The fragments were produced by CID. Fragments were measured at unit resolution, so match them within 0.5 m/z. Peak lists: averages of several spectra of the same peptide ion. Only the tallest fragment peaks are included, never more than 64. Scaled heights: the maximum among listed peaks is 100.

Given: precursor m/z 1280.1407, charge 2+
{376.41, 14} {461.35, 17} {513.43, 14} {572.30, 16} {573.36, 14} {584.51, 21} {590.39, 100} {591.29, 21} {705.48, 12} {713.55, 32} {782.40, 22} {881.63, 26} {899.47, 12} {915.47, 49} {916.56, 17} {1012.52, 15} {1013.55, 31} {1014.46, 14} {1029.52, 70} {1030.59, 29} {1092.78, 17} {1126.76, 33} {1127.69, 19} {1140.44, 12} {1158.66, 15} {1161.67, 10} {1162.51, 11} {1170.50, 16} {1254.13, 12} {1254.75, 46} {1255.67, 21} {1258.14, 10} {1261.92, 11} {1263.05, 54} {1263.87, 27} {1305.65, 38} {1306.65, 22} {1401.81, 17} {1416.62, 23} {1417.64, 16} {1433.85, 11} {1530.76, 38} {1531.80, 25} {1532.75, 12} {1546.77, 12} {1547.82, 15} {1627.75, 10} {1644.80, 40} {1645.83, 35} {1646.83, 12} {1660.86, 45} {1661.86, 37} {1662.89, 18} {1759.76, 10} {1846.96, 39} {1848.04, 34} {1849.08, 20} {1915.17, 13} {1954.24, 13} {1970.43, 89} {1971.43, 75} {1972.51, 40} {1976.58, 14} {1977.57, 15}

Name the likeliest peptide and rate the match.
(itraq8)-AHAESVNLQFENPLDENTAR
Confidence: very high

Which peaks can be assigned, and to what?
* 376.41 = b1
* 461.35 = y4
* 513.43 = b2
* 572.30 = y5-H2O
* 584.51 = b3
* 590.39 = y5
* 591.29 = y5 M+1
* 705.48 = y6
* 713.55 = b4
* 782.40 = b5-H2O
* 881.63 = b6-H2O
* 899.47 = b6
* 915.47 = y8
* 916.56 = y8 M+1
* 1012.52 = y9-NH3
* 1013.55 = b7
* 1014.46 = b7 M+1
* 1029.52 = y9
* 1030.59 = y9 M+1
* 1092.78 = y19++
* 1126.76 = b8
* 1127.69 = b8 M+1
* 1158.66 = y10
* 1254.75 = b9
* 1255.67 = b9 M+1
* 1305.65 = y11
* 1306.65 = y11 M+1
* 1401.81 = b10
* 1416.62 = y12-NH3
* 1417.64 = y12-NH3 M+1
* 1433.85 = y12
* 1530.76 = b11
* 1531.80 = b11 M+1
* 1546.77 = y13
* 1644.80 = b12
* 1645.83 = b12 M+1
* 1660.86 = y14
* 1661.86 = y14 M+1
* 1846.96 = y16
* 1848.04 = y16 M+1

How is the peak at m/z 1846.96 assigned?
m/z 1846.96: y16, the last 16 residues (SVNLQFENPLDENTAR), charge 1+.